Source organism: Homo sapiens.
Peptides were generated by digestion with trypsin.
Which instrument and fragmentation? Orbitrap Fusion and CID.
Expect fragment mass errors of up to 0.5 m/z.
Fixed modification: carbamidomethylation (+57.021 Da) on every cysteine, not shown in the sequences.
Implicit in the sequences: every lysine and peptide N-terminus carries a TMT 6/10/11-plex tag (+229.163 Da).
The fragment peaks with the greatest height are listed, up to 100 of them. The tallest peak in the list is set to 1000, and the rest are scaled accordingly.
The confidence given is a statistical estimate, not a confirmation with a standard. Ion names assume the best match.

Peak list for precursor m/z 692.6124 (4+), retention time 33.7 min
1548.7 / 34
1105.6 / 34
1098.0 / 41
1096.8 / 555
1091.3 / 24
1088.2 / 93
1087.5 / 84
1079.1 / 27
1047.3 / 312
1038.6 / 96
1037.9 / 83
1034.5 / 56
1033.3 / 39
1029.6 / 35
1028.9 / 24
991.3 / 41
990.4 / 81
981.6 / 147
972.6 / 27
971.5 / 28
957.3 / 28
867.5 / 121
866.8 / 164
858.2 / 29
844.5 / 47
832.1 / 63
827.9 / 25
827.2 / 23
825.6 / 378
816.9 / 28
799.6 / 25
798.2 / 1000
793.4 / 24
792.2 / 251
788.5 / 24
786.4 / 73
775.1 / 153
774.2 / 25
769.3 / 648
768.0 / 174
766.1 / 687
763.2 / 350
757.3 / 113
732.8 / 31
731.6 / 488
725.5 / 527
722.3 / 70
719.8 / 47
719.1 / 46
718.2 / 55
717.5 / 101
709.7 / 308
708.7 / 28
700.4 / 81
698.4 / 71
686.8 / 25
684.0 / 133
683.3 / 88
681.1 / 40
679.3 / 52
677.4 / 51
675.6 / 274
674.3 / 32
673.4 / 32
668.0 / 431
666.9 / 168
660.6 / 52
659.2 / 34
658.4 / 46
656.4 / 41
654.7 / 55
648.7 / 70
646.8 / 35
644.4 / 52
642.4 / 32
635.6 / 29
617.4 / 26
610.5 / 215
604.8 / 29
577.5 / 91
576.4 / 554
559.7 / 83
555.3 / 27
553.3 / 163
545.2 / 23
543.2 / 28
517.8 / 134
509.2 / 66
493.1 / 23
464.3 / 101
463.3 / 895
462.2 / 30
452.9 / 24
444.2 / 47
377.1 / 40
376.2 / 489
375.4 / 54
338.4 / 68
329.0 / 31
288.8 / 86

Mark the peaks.
y_1 = 376.2; y_2 = 463.3; y_4 = 675.6; y_5 = 788.5; y_9^2 = 610.5; y_10^2 = 666.9; y_11^2 = 717.5; y_12^2 = 768.0; y_13^2 = 832.1; y_14^2 = 867.5; b_4 = 673.4; b_5 = 774.2; b_7 = 1034.5; b_7^2 = 517.8; b_8 = 1105.6; b_8^2 = 553.3; b_10^2 = 668.0; b_12 = 1548.7; b_12^2 = 775.1; b_13^2 = 825.6; b_16^2 = 990.4; b_17^2 = 1047.3; b_11-H2O^2 = 709.7; b_12-H2O^2 = 766.1; b_16-H2O^2 = 981.6; b_17-H2O^2 = 1037.9; y_3^2 or b_3^2 = 288.8; y_3 or b_3 = 576.4; b_8-H2O or b_18-H2O^2 = 1087.5; y_18^2 or b_18^2 = 1096.8; y_1 iso1 = 377.1; y_2 iso1 = 464.3

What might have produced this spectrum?
- ADCPTMEAQTTLTTNDIVISK (prob. 99%)

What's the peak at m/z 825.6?
m/z 825.6 is assigned as b_13^2, that is, the first 13 residues (ADCPTMEAQTTLT), charge 2+.